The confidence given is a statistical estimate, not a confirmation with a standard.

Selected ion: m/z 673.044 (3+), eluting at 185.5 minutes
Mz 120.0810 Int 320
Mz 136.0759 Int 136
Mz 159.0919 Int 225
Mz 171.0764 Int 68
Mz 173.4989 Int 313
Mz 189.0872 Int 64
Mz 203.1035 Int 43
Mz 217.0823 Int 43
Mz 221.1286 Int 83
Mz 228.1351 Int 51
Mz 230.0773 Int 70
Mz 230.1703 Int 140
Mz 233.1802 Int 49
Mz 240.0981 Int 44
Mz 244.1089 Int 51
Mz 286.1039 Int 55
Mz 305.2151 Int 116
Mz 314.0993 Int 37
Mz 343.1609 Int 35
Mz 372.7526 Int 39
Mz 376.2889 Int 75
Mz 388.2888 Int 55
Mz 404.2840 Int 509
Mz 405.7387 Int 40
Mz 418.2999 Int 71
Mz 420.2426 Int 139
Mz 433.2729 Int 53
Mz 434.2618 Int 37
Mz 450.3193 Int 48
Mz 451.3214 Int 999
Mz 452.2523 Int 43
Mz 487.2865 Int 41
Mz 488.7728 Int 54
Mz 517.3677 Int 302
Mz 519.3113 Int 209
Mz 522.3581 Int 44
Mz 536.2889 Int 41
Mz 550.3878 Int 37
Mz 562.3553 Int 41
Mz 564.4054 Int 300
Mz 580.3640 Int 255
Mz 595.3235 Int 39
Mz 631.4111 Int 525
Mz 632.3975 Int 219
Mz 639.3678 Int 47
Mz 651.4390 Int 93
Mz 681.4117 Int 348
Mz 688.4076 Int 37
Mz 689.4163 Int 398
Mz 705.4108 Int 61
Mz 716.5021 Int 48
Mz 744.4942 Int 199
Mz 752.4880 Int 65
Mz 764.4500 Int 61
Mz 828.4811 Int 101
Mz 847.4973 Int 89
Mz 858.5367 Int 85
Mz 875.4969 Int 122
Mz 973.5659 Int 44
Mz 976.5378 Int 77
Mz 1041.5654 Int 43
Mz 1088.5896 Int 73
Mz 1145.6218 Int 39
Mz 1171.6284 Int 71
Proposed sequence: (tmtpro)-DVIGWTSSDTSLK(tmtpro) - near certain, 99%
Elemental formula: C77[13C]14H147N17[15N]4O29 | Intensity explained: 37% | From protein: Signal-induced proliferation-associated 1-like protein 1 (Sipa1l1, Q8C0T5) | Organism: Mus musculus
Labelled peaks: 159.09 Imm-W, 305.22 whole tag, 420.24 b1, 434.26 y5++, 451.32 y1, 519.31 b2, 564.41 y2, 632.40 b3, 651.44 y3, 689.42 b4, 752.49 y4, 847.50 a5, 875.50 b5, 976.54 b6
Probable second peptide in the scan: (tmtpro)-VINLNDNTFTEK(tmtpro)/3 at m/z 672.71, with 517.37 b2, 580.36 y2, 631.41 b3, 681.41 y3, 744.49 b4, 828.48 y4, 858.54 b5, 973.57 b6

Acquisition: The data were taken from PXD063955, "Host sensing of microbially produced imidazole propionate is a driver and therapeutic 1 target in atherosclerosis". organism=Mus musculus. The peptides come from proteins digested with trypsin. Mass spectrometer: Orbitrap Fusion. Fragmentation method: HCD.